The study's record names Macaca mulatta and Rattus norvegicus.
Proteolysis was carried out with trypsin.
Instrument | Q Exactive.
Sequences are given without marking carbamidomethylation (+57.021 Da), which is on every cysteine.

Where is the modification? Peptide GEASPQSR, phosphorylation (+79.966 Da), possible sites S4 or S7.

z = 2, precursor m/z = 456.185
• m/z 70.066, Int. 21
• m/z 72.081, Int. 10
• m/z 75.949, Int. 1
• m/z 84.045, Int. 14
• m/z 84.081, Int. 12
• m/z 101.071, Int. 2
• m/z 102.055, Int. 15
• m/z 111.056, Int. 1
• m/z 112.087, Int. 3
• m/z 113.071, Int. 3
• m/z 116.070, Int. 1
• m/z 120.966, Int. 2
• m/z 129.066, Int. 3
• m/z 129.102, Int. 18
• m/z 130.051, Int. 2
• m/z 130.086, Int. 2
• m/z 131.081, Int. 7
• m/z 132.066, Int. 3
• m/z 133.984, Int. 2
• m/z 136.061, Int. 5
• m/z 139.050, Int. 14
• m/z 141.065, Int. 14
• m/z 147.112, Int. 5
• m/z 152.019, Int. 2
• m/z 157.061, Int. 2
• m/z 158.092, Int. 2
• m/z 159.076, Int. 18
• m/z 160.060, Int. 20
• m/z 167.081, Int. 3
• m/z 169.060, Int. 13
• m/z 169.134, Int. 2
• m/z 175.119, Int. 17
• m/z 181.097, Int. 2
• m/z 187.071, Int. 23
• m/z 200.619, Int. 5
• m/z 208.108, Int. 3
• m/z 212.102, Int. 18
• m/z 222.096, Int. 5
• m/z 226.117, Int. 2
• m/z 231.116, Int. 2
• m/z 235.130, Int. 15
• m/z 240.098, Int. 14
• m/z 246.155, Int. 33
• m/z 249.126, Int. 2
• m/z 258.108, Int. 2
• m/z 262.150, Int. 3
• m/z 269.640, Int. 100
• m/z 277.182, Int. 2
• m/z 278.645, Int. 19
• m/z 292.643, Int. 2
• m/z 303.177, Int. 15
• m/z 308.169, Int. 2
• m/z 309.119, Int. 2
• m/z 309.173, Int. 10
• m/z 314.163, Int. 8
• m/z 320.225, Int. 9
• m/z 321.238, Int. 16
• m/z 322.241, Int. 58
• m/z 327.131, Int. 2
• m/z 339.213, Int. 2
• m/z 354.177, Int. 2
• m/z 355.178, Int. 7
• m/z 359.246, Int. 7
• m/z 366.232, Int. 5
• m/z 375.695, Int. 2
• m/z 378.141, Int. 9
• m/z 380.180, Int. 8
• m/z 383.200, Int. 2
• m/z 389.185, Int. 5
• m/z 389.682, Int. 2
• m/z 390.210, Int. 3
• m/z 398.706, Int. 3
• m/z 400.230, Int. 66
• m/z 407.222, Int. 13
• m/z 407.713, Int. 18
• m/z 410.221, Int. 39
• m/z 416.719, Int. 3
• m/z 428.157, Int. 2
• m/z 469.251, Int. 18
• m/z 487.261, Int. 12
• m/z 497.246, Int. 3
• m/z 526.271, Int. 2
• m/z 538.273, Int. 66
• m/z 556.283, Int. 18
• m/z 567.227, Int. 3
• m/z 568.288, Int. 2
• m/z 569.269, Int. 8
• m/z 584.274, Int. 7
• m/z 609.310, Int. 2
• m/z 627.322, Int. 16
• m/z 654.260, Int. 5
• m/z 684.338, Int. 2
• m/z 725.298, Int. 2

When tested against y2 at 262.150, y3 at 390.210 and y4 at 487.261, the placement at S4 holds and the placement at S7 does not. The residue carrying it is S4: GEAS[+79.9663]PQSR.

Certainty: very strong
Peak annotations:
| m/z | ion |
|---|---|
| 187.071 | b2 |
| 70.066 | P immonium |
| 278.645 | y5-H3PO4 2+ |
| 556.283 | y5-H3PO4 |
| 159.076 | a2 |
| 469.251 | y4-H2O |
| 175.119 | y1 |
| 627.322 | y6-H3PO4 |
| 102.055 | E immonium |
| 235.130 | y4-H2O 2+ |
| 84.045 | E-H2O immonium |
| 240.098 | b3-H2O |
| 169.060 | b2-H2O |
| 487.261 | y4 |
| 314.163 | y6-H3PO4 2+ |
| 654.260 | y5 |
| 262.150 | y2 |
| 112.087 | R-NH3 immonium |
| 390.210 | y3 |
| 327.131 | b4-H3PO4 |
| 258.108 | b3 |
| 725.298 | y6 |
| 101.071 | Q immonium |
| 158.092 | y1-NH3 |